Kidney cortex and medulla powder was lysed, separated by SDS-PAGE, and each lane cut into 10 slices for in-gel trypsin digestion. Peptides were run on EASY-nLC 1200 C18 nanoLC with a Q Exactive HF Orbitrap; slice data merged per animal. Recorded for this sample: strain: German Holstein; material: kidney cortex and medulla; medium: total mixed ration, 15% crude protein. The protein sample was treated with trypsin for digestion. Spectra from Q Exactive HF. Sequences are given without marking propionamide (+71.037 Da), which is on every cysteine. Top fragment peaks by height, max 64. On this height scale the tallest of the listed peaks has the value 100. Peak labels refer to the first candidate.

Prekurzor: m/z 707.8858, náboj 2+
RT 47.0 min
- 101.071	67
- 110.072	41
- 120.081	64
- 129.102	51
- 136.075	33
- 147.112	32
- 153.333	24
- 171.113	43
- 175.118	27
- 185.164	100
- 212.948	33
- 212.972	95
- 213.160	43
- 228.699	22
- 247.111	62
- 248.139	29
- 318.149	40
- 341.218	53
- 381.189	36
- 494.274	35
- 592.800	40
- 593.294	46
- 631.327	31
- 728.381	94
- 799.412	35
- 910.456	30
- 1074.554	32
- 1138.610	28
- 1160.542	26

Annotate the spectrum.
381.19 -> y4+, 494.27 -> y5+, 631.33 -> y6+, 728.38 -> y7+, 799.41 -> y8+, 1074.55 -> y10+, 213.16 -> b2+, 341.22 -> b3+, 910.46 -> y9-NH3+, 593.29 -> y11-NH3++, 185.16 -> a2+, 101.07 -> Q immonium, 110.07 -> H immonium, 120.08 -> F immonium

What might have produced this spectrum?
{"LVQFQAPHLAGPH": "99%"}

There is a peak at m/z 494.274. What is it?
m/z 494.274 is identified as y5+, representing the last 5 residues (LAGPH), charge 1+.

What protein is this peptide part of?
Oxaloacetate tautomerase FAHD2B, mitochondrial (FAHD2B, Q2KIB0), residues 29 to 41 (not unique: other genes encoding it, 1).